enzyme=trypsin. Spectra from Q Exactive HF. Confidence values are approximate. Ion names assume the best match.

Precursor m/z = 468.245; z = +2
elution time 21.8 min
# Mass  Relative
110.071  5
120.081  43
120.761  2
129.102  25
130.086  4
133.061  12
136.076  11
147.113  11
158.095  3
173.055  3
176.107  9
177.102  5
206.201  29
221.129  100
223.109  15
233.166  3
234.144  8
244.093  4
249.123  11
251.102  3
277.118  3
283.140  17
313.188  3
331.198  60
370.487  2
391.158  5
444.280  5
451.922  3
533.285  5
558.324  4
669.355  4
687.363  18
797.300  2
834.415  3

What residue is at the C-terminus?
The residue is lysine (K).

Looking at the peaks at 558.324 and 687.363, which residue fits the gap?
Observed difference: 129.039. Matching residue: glutamate (E). Residue mass: 129.043.

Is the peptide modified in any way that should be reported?
No.

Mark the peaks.
147.113 = y1 +K, 234.144 = y2 +S, 331.198 = y3 +P, 444.280 = y4 +L, 558.324 = y5 +N, 687.363 = y6 +E, 249.123 = b2 +TF, 129.102 = y1-H2O, 130.086 = y1-NH3, 313.188 = y3-H2O, 669.355 = y6-H2O, 221.129 = a2, 244.093 = internal EN, 277.118 = internal FE, 391.158 = internal FEN, 120.081 = Imm-F

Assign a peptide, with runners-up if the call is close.
TFENLPSK (confident)

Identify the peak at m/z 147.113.
That peak, m/z 147.113, is y1: the last residue (K), charge 1+.

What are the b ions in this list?
b2.